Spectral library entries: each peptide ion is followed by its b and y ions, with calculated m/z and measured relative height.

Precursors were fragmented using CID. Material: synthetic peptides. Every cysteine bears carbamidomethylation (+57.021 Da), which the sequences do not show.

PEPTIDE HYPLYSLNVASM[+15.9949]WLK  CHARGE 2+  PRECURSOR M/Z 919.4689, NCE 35
301.130 33 b2
446.276 2 y3
511.266 2 b4
593.312 1 y4
674.330 7 b5
680.344 5 y5
751.381 6 y6
761.362 2 b6
769.408 15 y13^2+
789.874 3 b13^2+
846.416 4 b14^2+
850.939 22 y14^2+
874.446 5 b7
964.492 7 y8
988.489 3 b8
1077.576 4 y9
1087.557 5 b9
1158.594 6 b10
1164.608 11 y10
1245.626 2 b11
1327.672 6 y11
1392.662 3 b12
1440.755 1 y12
1537.808 100 y13
1578.741 2 b13
1691.825 2 b14
1700.872 2 y14

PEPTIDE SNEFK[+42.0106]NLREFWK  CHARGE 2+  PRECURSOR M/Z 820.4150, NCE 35
331.125 9 b3
333.192 21 y2
478.193 6 b4
480.261 21 y3
516.267 3 b8^2+
580.788 11 b9^2+
581.822 13 y8^2+
609.303 19 y4
648.299 7 b5
654.323 12 b10^2+
655.356 71 y9^2+
719.878 28 y10^2+
747.362 25 b11^2+
762.342 3 b6
765.404 38 y5
776.899 14 y11^2+
875.426 9 b7
878.488 19 y6
992.531 53 y7
1031.527 30 b8
1160.569 41 b9
1162.637 35 y8
1307.638 100 b10
1309.705 14 y9
1438.748 3 y10
1493.717 61 b11

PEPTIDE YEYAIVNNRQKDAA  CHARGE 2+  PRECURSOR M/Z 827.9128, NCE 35
293.113 12 b2
404.214 3 y4
456.177 16 b3
458.733 4 y8^2+
508.268 2 y9^2+
527.214 19 b4
532.273 1 y5
564.810 6 y10^2+
600.328 10 y11^2+
626.309 6 b10^2+
640.298 12 b5
681.860 50 y12^2+
688.374 7 y6
690.357 6 b11^2+
739.366 28 b6
746.381 6 y13^2+
747.870 100 b12^2+
783.389 42 b13^2+
802.417 9 y7
853.409 5 b7
916.460 44 y8
967.452 1 b8
1015.528 59 y9
1123.553 7 b9
1128.612 22 y10
1199.649 10 y11
1251.612 8 b10
1362.712 4 y12
1379.707 1 b11

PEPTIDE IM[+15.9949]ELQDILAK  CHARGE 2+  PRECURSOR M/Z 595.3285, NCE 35
218.150 6 y2
261.127 16 b2
331.234 11 y3
390.169 15 b3
444.318 13 y4
503.253 10 b4
538.786 36 y9^2+
559.345 13 y5
631.312 4 b5
687.404 27 y6
746.339 8 b6
800.488 25 y7
859.423 7 b7
929.530 100 y8
972.507 6 b8
1043.544 6 b9
1076.566 6 y9

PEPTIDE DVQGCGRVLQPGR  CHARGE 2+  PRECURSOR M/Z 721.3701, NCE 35
329.193 12 y3
457.252 3 y4
521.782 1 y9^2+
550.293 2 y10^2+
570.336 4 y5
605.803 2 b11^2+
614.322 3 y11^2+
663.857 100 y12^2+
669.404 6 y6
773.336 2 b7
872.404 2 b8
985.488 4 b9
1113.547 16 b10
1267.621 3 b12

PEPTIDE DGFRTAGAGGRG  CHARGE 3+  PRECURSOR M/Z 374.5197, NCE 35
145.085 5 y3^2+
173.056 14 b2
209.114 14 y5^2+
237.625 32 y6^2+
273.143 3 y7^2+
289.162 16 y3
320.124 5 b3
323.667 4 y8^2+
324.659 36 b6^2+
346.183 100 y4
353.169 25 b7^2+
388.688 56 b8^2+
401.718 32 y9^2+
417.220 22 y5
445.709 2 b10^2+
474.242 52 y6
475.252 70 y10^2+
476.225 12 b4
503.762 7 y11^2+
523.760 5 b11^2+
545.279 2 y7
577.273 2 b5
648.310 15 b6
705.331 5 b7
776.369 2 b8

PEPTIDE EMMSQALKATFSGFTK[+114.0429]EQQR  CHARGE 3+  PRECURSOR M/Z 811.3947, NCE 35
261.090 12 b2
280.643 1 y4^2+
303.178 24 y2
392.131 6 b3
401.712 14 y5^2+
431.236 49 y3
452.236 39 y6^2+
460.222 13 b8^2+
479.163 5 b4
495.741 5 b9^2+
525.770 33 y7^2+
546.265 8 b10^2+
554.281 29 y8^2+
560.279 98 y4
597.797 57 y9^2+
607.221 9 b5
619.799 5 b11^2+
663.315 13 b12^2+
671.331 30 y10^2+
678.259 19 b6
691.826 14 b13^2+
721.855 20 y11^2+
757.373 46 y12^2+
765.360 22 b14^2+
791.343 27 b7
802.417 100 y5
815.884 3 b15^2+
821.421 33 y13^2+
877.963 42 y14^2+
903.464 98 y6
913.481 83 y15^2+
919.438 11 b8
936.953 21 b16^2+
977.511 30 y16^2+
990.475 17 b9
1001.474 33 b17^2+
1021.027 69 y17^2+
1050.533 30 y7
1065.503 20 b18^2+
1086.547 93 y18^2+
1091.522 28 b10
1107.554 39 y8
1129.533 13 b19^2+
1152.067 5 y19^2+
1194.586 35 y9
1238.591 12 b11
1325.623 12 b12
1341.655 9 y10
1382.644 7 b13
1442.702 3 y11
1513.739 3 y12
1529.713 8 b14
1630.760 3 b15

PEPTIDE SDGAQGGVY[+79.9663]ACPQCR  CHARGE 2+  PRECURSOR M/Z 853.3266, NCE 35
260.088 1 b3
331.125 4 b4
335.150 7 y2
459.183 8 b5
463.208 6 y3
516.205 3 b6
560.261 100 y4
567.217 4 y8^2+
573.226 2 b7
595.728 4 y9^2+
624.238 3 y10^2+
672.295 19 b8
688.268 20 y11^2+
720.292 45 y5
723.786 9 y12^2+
752.297 15 y13^2+
791.329 38 y6
809.811 4 y14^2+
915.324 10 b9
986.362 18 b10
1034.358 77 y7
1133.427 10 y8
1146.392 41 b11
1190.448 25 y9
1243.445 2 b12
1247.470 56 y10
1371.504 4 b13
1531.534 3 b14

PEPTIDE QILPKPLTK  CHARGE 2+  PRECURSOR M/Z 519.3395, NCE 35
242.150 23 b2
342.226 30 y6^2+
355.234 30 b3
398.768 17 y7^2+
446.287 10 b8^2+
455.310 7 y8^2+
458.297 13 y4
683.445 100 y6
796.529 63 y7
891.566 10 b8
909.613 3 y8